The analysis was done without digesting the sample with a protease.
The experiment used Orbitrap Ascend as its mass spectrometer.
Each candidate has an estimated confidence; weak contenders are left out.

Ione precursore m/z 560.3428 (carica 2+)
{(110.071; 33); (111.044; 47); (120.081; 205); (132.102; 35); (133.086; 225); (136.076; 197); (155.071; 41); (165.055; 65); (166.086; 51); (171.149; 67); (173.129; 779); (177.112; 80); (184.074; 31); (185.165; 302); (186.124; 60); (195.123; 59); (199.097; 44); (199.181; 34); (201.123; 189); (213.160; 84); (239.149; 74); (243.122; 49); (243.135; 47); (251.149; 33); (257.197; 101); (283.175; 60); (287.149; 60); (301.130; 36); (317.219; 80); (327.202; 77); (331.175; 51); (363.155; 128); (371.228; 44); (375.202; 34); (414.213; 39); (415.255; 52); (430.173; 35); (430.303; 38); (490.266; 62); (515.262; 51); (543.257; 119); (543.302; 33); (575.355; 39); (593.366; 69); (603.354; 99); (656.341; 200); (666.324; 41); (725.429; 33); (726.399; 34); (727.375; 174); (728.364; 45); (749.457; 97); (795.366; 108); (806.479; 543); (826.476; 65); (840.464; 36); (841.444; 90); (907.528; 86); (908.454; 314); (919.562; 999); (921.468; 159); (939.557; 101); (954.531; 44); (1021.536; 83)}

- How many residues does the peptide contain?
  Residues: 11.

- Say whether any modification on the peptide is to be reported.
  Negative.

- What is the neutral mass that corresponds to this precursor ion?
  In daltons, 1118.671, from (m/z − 1.00728) × 2.

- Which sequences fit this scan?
  TVLGGVYILGK, probability 0.99

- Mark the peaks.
  317.219 (y3 +LGK) | 430.303 (y4 +I) | 593.366 (y5 +Y) | 749.457 (y7 +GV) | 806.479 (y8 +G) | 919.562 (y9 +L) | 201.123 (b2 +TV) | 371.228 (b4 +LG) | 186.124 (y2-H2O) | 173.129 (a2) | 185.165 (internal-VL-CO) | 213.160 (internal-VL) | 327.202 (internal-VLGG) | 136.076 (Imm-Y)

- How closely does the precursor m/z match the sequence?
  Theoretical m/z = 560.3422, thus error = +1.0 ppm.

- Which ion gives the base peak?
  It is y9 at m/z 919.562: the last 9 residues (LGGVYILGK), charge 1+.

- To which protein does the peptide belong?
  Peroxisomal biogenesis factor 3 (PEX3, P56589), residues 21 to 31.